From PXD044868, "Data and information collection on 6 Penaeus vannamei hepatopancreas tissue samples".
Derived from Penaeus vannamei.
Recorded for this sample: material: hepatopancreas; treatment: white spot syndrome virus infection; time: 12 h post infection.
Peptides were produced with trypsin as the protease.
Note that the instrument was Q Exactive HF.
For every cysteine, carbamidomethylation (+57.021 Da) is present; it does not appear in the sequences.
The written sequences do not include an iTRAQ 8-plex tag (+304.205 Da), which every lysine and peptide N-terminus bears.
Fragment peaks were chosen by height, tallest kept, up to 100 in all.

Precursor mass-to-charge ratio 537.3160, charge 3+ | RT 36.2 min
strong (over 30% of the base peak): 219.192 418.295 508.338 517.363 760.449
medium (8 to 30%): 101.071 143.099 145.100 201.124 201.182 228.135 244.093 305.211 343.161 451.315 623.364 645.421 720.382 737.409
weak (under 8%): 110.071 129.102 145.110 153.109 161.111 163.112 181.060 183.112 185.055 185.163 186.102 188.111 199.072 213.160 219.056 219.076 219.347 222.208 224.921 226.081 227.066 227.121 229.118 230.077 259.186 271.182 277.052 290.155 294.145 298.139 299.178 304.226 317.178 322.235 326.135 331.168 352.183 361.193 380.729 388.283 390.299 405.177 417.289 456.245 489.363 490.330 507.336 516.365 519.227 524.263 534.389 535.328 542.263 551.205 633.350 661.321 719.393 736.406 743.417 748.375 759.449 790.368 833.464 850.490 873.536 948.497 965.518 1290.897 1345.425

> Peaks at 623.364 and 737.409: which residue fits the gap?
Delta = 114.045; match: asparagine (N) (residue mass 114.043).

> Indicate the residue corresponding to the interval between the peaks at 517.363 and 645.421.
Peak-to-peak difference 128.058; matches glutamine (Q), residue mass 128.059.

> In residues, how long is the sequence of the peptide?
A total of 9 residues.

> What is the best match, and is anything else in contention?
LVQDLNDGK, probability 99%

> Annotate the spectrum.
{"immonium Q": 101.071, "internal-DL-CO": 201.124, "internal-VQ": 228.135, "internal-DL": 229.118, "internal-ND": 230.077, "internal-QD": 244.093, "cleaved tag": 305.211, "internal-VQD": 343.161, "a(1)+": 390.299, "b(1)+": 418.295, "y(1)+": 451.315, "internal-VQDL": 456.245, "a(2)+": 489.363, "y(2)-H2O+": 490.330, "y(2)+": 508.338, "b(2)+": 517.363, "y(3)+": 623.364, "b(3)+": 645.421, "y(4)-H2O+": 719.393, "y(4)-NH3+": 720.382, "y(4)+": 737.409, "b(4)-NH3+": 743.417, "b(4)+": 760.449, "y(5)-NH3+": 833.464, "y(5)+": 850.490, "b(5)+": 873.536, "y(6)-NH3+": 948.497, "y(6)+": 965.518}

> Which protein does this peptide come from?
Hemocyanin (A0A1Y0DT76), residues 70 to 78; the same sequence is also encoded elsewhere (other genes: 4).

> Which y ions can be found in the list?
y1, y2, y3, y4, y5 and y6.